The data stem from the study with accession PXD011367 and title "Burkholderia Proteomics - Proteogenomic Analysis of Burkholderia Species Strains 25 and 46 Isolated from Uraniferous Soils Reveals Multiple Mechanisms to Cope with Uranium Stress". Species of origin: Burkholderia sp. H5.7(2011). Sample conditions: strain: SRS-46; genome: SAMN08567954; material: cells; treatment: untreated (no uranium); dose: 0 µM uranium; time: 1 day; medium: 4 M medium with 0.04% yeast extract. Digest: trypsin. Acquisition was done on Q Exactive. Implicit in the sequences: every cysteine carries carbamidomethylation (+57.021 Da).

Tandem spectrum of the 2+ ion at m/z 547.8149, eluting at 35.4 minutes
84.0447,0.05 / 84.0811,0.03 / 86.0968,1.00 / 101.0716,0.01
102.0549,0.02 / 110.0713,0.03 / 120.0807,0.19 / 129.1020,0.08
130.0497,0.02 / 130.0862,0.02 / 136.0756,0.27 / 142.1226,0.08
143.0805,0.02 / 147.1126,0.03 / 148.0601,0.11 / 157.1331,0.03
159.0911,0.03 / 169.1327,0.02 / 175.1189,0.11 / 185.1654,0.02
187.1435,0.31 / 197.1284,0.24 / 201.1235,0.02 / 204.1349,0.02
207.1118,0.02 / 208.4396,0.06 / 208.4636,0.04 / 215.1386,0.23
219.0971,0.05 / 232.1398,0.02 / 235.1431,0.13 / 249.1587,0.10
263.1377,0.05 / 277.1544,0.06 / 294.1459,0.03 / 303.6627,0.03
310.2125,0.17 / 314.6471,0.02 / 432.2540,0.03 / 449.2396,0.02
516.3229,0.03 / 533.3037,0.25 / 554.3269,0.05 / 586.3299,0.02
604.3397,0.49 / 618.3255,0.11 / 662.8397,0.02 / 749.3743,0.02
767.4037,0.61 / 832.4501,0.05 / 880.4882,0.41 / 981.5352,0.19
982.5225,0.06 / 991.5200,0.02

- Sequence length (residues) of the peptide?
  The peptide is 10 residues long.

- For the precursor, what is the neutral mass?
  It is 1093.615 Da, since (m/z − 1.00728) × 2 gives that value.

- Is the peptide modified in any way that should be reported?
  None to report.

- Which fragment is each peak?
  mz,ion
175.1189,y(1)
232.1398,y(2)
432.2540,y(4)
533.3037,y(5)
604.3397,y(6)
767.4037,y(7)
880.4882,y(8)
981.5352,y(9)
215.1386,b(2)
586.3299,y(6)-H2O
197.1284,b(2)-H2O
310.2125,b(3)-H2O
187.1435,a(2)
201.1235,TV internal
249.1587,LY-CO internal
277.1544,LY internal
449.2396,TLYA internal
86.0968,immonium L/I
136.0756,immonium Y

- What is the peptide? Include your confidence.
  {"ITLYATTVGR": 0.99}

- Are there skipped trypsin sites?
  Zero missed sites.

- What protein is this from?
  DNA-directed RNA polymerase subunit beta' (rpoC, A0A1B4LE25, Burkholderia ubonensis), residues 572 to 581; number of other genes with the same peptide: 1.